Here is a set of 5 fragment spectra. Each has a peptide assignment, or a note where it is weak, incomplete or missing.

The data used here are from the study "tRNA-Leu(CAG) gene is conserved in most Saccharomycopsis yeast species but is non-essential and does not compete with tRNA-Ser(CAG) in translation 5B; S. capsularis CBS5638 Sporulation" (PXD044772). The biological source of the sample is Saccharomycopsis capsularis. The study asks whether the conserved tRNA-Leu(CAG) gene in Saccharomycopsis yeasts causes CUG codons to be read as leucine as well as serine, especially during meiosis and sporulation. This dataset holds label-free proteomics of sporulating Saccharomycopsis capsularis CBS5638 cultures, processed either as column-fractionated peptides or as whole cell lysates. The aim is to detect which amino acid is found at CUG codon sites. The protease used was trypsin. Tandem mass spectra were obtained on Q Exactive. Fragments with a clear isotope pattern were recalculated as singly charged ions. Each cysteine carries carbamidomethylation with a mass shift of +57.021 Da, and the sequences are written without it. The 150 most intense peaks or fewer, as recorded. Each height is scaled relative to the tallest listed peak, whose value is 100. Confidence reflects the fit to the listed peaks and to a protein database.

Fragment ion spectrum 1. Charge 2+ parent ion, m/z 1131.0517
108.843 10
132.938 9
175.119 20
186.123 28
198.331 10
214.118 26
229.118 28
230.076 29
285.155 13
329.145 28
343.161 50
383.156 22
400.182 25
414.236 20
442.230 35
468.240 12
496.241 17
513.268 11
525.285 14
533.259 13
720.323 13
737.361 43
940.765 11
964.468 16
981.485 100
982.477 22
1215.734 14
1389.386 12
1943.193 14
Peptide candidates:
- LN[Deamidated]NVALSSDAFFPFPDNVHR	fair, 80%
- LNN[Deamidated]VALSSDAFFPFPDNVHR	speculative, 5%
The peaks do not settle the modification site.
Marked peaks, assuming the first:
175.119  y1
525.285  y4
737.361  y6
981.485  y8
229.118  b2
343.161  b3
442.230  b4
513.268  b5
964.468  y8-NH3
496.241  b5-NH3
414.236  a4
186.123  internal NV-CO
214.118  internal NV
230.076  internal N[Deamidated]N
285.155  internal NVA
329.145  internal N[Deamidated]NV
400.182  internal N[Deamidated]NVA

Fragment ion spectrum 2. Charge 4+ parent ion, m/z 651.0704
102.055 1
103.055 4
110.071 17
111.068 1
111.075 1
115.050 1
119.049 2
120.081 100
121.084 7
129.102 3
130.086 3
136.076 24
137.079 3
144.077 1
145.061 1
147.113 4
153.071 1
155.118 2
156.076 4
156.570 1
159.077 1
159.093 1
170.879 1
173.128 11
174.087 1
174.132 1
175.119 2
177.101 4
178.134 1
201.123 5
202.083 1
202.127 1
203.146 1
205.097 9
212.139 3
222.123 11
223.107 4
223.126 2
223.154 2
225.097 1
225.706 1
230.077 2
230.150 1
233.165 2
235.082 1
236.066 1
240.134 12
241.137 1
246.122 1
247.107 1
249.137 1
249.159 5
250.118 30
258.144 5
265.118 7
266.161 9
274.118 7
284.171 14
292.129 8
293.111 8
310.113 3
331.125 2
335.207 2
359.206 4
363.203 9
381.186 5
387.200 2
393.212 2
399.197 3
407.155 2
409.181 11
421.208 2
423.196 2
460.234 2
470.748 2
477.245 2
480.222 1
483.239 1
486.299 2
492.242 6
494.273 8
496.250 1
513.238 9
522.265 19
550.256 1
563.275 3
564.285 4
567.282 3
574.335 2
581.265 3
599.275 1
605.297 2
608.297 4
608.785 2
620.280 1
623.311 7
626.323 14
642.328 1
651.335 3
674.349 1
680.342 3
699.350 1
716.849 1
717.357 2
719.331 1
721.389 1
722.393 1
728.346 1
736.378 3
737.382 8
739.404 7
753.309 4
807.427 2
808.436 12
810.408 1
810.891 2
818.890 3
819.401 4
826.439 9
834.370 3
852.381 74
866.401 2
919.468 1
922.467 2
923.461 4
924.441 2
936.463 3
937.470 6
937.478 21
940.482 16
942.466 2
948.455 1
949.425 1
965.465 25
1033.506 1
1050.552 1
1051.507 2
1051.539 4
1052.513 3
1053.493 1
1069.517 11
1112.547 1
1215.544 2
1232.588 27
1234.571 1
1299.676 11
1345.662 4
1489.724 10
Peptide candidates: unidentified

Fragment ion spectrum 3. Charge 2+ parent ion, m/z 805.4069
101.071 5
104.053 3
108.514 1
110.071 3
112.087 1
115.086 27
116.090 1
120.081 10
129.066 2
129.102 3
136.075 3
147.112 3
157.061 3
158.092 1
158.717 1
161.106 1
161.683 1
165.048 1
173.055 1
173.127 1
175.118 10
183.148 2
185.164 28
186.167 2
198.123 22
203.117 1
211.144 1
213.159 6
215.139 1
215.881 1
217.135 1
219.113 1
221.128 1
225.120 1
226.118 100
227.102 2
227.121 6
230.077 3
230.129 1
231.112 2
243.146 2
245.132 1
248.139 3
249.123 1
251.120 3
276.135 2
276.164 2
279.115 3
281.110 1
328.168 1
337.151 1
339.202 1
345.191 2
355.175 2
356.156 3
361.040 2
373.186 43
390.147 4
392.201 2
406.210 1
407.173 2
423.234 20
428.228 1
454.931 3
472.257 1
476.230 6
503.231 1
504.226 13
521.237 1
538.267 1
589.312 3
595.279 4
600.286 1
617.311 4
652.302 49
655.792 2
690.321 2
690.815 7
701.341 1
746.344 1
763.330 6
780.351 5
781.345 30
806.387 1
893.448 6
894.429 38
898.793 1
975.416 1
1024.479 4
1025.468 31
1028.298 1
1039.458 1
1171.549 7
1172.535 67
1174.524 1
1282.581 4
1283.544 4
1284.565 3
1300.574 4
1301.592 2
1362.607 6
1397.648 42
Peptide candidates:
- VIPQFMLQ[Deamidated]GGDFTR	firm, 99%
Marked peaks:
175.118  y1
276.164  y2
423.234  y3
595.279  y5
652.302  y6
781.345  y7
894.429  y8
1025.468  y9
1172.535  y10
1397.648  y12
213.159  b2
158.092  y1-NH3
406.210  y3-NH3
521.237  y4-NH3
763.330  y7-H2O
1282.581  y11-H2O
690.321  y12-H2O^2+
690.815  y12-NH3^2+
185.164  a2
173.055  internal GD
183.148  internal IP-CO
198.123  internal PQ-CO
211.144  internal IP
217.135  internal ML-CO
221.128  internal FT-CO
226.118  internal PQ
230.077  internal GGD
231.112  internal FT-H2O
245.132  internal ML
248.139  internal QF-CO
249.123  internal FT
251.120  internal FM-CO
276.135  internal QF
279.115  internal FM
339.202  internal IPQ
373.186  internal PQF
392.201  internal FML
407.173  internal QFM
504.226  internal PQFM
617.311  internal PQFML
101.071  Q immonium
104.053  M immonium
112.087  R-NH3 immonium
120.081  F immonium
186.167  a2 iso1
227.121  internal PQ iso1

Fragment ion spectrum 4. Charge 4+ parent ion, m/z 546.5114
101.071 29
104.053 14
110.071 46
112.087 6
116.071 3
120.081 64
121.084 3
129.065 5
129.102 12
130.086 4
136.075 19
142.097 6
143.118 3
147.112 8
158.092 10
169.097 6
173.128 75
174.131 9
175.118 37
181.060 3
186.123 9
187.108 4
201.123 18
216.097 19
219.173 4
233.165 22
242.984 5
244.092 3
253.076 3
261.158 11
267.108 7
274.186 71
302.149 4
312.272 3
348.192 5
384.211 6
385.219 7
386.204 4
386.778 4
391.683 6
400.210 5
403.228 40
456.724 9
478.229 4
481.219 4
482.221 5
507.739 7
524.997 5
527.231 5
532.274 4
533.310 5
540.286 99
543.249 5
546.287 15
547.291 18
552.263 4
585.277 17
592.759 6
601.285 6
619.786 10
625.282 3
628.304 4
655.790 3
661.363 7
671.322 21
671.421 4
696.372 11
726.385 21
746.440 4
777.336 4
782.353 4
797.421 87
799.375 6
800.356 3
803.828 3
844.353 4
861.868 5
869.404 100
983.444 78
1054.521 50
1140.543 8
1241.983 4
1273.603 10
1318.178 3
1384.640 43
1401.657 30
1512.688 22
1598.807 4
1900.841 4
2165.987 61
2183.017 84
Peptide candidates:
- SIFIVGVDNVSSQQMHEVR with a calcium ion in place of two protons (+37.947 Da) (unlocalised)	good, 90%
Marked peaks:
175.118  y1
274.186  y2
403.228  y3
540.286  y4
671.322  y5
799.375  y6
507.739  y8^2+
861.868  y15^2+
201.123  b2
348.192  b3
869.404  b8
983.444  b9
1384.640  b13
1512.688  b14
158.092  y1-NH3
385.219  y3-H2O
386.204  y3-NH3
782.353  y6-NH3
391.683  y6-NH3^2+
803.828  y14-NH3^2+
173.128  a2
2183.017  parent
169.097  internal VS-H2O
187.108  internal VS
216.097  internal SQ
233.165  internal IF-CO
261.158  internal IF
267.108  internal HE
101.071  Q immonium
104.053  M immonium
110.071  H immonium
112.087  R-NH3 immonium
120.081  F immonium
121.084  F immonium iso1
174.131  a2 iso1

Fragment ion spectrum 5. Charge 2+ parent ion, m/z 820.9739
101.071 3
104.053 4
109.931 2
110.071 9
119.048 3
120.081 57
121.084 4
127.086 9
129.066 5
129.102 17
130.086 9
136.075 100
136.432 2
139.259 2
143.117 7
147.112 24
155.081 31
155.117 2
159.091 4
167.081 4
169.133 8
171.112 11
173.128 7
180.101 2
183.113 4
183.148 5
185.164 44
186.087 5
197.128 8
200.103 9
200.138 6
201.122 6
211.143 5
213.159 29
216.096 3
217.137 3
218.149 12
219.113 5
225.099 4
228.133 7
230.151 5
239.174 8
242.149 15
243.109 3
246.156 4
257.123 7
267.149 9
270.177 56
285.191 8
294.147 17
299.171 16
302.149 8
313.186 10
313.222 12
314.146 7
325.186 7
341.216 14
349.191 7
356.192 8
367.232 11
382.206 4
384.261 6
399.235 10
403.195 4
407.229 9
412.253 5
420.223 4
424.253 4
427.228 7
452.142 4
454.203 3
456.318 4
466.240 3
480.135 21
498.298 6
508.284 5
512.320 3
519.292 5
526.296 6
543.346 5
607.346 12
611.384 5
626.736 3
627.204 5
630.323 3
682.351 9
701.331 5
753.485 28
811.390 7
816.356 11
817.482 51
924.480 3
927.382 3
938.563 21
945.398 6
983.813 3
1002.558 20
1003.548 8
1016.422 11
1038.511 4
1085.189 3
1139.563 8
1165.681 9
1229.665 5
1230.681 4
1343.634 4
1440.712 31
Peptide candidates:
- VLGAAGGIGQPLSLLM[Oxidation]K	firm, 99%
Cleavage: one end was not made by the enzyme
Marked peaks:
147.112  y1
294.147  y2
407.229  y3
607.346  y5
817.482  y7
1002.558  y9
213.159  b2
270.177  b3
341.216  b4
412.253  b5
526.296  b7
129.102  y1-H2O
130.086  y1-NH3
230.151  y2-CH4SO
456.318  y4-CH4SO
543.346  y5-CH4SO
753.485  y7-CH4SO
938.563  y9-CH4SO
1165.681  y12-CH4SO
508.284  b7-H2O
185.164  a2
313.222  a4
384.261  a5
498.298  a7
186.087  internal AGG
200.103  internal GAA
228.133  internal GGI
242.149  internal LGA
257.123  internal GAAG
299.171  internal IGQ
313.186  internal LGAA
356.192  internal GIGQ
101.071  Q immonium
104.053  M immonium